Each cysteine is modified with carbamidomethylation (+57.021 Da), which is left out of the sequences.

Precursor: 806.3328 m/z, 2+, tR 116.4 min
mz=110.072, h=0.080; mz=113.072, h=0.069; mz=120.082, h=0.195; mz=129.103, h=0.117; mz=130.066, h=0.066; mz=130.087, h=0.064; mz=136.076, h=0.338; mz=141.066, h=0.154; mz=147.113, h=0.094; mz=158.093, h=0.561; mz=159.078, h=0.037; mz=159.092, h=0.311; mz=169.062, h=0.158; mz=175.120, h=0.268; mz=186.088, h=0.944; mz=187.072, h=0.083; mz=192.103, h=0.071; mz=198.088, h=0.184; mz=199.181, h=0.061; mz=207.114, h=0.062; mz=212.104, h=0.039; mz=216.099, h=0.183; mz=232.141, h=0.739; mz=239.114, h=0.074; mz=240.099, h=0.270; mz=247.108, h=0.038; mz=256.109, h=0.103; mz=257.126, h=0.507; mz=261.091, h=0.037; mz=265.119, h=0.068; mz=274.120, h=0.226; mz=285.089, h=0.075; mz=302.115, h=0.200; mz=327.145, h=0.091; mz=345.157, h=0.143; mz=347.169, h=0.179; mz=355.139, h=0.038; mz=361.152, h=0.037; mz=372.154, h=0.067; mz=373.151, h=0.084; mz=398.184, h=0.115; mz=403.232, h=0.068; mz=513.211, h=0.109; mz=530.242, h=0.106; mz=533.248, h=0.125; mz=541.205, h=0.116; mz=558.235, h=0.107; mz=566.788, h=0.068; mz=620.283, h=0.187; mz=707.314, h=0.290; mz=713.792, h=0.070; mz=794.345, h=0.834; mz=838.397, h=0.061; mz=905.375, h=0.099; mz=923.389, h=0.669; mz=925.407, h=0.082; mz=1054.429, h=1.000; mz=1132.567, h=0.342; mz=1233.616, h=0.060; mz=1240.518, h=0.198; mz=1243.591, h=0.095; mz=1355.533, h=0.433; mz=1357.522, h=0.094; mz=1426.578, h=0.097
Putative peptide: NAAN[+0.9840]WMESSSWDGR (confident, 99%)
PTMs: deamidation on N4 | Elemental formula: C67H94N20O25S | Share of listed intensity explained: 74% | Species: Homo sapiens | Measured neutral mass: 1610.651 Da | Order not fixed by the main ion series: N1-A2
Peak assignments:
a2+	158.093
int(AN[+0.9840]-CO)	159.078
Imm-W	159.092
b2-NH3+	169.062
y1+	175.120
b2+	186.088
int(AN[+0.9840])	187.072
y2+	232.141
b3-H2O+	239.114
b3-NH3+	240.099
int(SW-H2O)	256.109
b3+	257.126
int(ME)	261.091
int(SW)	274.120
int(N[+0.9840]W)	302.115
y3+	347.169
int(SSW)	361.152
b4+	372.154
int(AN[+0.9840]W)	373.151
a5+	530.242
y4+	533.248
b5-NH3+	541.205
b5+	558.235
y5+	620.283
y6+	707.314
y12++	713.792
y7+	794.345
y8-H2O+	905.375
y8+	923.389
y9+	1054.429
y10+	1240.518
y11+	1355.533
y12+	1426.578

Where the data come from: Taxon: Homo sapiens. Recorded for this sample: method: Q Exactive, LC-MS/MS. MS/MS fragmentation: HCD.